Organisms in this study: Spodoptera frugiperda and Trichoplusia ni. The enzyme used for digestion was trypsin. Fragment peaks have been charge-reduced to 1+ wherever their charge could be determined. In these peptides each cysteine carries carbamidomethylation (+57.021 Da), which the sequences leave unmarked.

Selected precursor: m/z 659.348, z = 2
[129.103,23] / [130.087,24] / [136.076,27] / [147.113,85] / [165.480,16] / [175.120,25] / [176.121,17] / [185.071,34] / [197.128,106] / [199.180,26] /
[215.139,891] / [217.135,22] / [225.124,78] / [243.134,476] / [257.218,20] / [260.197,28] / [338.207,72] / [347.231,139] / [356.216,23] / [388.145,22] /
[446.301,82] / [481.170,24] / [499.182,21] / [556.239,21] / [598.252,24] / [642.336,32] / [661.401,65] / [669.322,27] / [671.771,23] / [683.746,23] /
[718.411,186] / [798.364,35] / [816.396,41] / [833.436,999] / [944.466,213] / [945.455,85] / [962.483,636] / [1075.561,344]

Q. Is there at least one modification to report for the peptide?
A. Yes, the peptide is modified: deamidation on N5.

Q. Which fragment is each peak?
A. 147.113 is y1 +K; 260.197 is y2 +I; 347.231 is y3 +S; 446.301 is y4 +V; 718.411 is y7 +GSQ; 833.436 is y8 +N[Deamidated]; 962.483 is y9 +E; 1075.561 is y10 +L; 243.134 is b2 +EI; 356.216 is b3 +L; 129.103 is y1-H2O; 130.087 is y1-NH3; 944.466 is y9-H2O; 945.455 is y9-NH3; 225.124 is b2-H2O; 338.207 is b3-H2O; 215.139 is a2; 388.145 is N[Deamidated]GSQ internal

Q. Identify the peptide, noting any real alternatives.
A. EILEN[Deamidated]GSQVSIK
Probability: 0.99

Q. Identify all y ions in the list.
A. y1, y2, y3, y4, y7, y8, y9 and y10.

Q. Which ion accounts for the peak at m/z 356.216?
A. You are looking at b3 at m/z 356.216, which corresponds to the first 3 residues (EIL), charge 1+.

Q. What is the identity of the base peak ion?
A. m/z 833.436 is y8: the last 8 residues (NGSQVSIK), charge 1+.